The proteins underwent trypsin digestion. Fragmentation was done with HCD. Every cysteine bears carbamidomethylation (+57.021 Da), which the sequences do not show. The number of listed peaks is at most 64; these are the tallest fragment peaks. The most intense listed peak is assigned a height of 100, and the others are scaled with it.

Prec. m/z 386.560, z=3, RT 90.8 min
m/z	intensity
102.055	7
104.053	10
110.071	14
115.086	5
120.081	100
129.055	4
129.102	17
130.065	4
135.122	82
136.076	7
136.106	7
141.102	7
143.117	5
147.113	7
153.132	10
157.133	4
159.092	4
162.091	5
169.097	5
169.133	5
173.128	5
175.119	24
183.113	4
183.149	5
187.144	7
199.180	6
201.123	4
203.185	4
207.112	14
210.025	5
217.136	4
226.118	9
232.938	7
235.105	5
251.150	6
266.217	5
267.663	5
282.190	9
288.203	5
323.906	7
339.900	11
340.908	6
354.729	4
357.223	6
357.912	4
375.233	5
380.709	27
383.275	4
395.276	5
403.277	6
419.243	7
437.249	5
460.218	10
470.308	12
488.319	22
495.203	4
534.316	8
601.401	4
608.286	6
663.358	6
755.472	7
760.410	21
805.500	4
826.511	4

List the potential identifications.
1) FSPAGPILSIR - 99%

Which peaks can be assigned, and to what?
175.119 is y1+ | 288.203 is y2+ | 375.233 is y3+ | 488.319 is y4+ | 601.401 is y5+ | 755.472 is y7+ | 826.511 is y8+ | 235.105 is b2+ | 460.218 is b5+ | 357.223 is y3-H2O+ | 470.308 is y4-H2O+ | 207.112 is a2+ | 226.118 is int PAG | 120.081 is imm(F)

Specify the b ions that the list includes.
b2 and b5.

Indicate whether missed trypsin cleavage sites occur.
None.